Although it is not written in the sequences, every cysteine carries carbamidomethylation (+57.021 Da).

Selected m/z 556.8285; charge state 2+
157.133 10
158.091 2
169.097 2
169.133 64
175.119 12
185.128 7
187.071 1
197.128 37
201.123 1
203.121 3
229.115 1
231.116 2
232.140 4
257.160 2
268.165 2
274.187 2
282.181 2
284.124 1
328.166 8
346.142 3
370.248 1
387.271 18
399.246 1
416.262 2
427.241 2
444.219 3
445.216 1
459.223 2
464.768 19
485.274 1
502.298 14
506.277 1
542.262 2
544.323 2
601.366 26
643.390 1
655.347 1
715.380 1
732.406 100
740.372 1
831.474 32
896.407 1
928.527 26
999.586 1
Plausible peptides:
1. LAPVMVDLVR: 99%
Modifications: none
Calculated mass: 1111.6424 Da
Mass error: +0.1 ppm
Species: Ruegeria pomeroyi
Fragment ions: 175.119 y1+; 274.187 y2+; 387.271 y3+; 502.298 y4+; 601.366 y5+; 732.406 y6+; 831.474 y7+; 928.527 y8+; 464.768 y8++; 185.128 b2+; 282.181 b3+; 158.091 y1-NH3+; 257.160 y2-NH3+; 370.248 y3-NH3+; 485.274 y4-NH3+; 715.380 y6-NH3+; 157.133 a2+; 169.097 internal AP; 169.133 internal PV-CO; 197.128 internal PV; 203.121 internal VM-CO; 231.116 internal VM; 268.165 internal APV; 328.166 internal PVM; 346.142 internal MVD; 542.262 internal PVMVD; 655.347 internal PVMVDL

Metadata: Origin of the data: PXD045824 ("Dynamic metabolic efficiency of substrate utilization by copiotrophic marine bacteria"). Organisms in this study: Alteromonas macleodii and Ruegeria pomeroyi DSS-3. Sample details: strain: DSS-3; material: cells; medium: acetate. Digestion was done with trypsin. Instrument for these spectra: Orbitrap Fusion.